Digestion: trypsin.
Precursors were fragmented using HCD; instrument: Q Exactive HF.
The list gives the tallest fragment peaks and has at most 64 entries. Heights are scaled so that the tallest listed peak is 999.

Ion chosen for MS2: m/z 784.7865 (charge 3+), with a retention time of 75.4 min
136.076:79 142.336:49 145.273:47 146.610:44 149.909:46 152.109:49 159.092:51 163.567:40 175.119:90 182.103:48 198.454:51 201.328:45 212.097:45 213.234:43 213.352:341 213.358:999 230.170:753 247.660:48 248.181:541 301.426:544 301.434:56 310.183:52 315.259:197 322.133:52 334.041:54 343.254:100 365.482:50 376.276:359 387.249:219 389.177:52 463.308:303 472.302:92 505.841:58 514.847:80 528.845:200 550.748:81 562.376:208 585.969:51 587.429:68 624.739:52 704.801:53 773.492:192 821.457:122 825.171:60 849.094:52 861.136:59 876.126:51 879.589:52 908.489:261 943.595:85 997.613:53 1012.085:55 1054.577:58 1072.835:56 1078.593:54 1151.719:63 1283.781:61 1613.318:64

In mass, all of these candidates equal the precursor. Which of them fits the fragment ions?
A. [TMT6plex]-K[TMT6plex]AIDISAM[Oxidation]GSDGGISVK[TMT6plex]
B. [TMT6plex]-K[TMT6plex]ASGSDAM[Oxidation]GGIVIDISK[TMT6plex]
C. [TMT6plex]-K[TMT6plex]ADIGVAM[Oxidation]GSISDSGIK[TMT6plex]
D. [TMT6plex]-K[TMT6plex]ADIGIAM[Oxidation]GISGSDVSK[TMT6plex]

The answer is [TMT6plex]-K[TMT6plex]ADIGIAM[Oxidation]GISGSDVSK[TMT6plex], option D.

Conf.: 99%
Identified fragments: 230.170 cleaved tag, 376.276 y1, 387.249 b3^2+, 463.308 y2, 472.302 b5^2+, 528.845 b6^2+, 562.376 y3, 587.429 b1, 773.492 b3, 821.457 y6, 908.489 y7, 943.595 b5, 1078.593 y9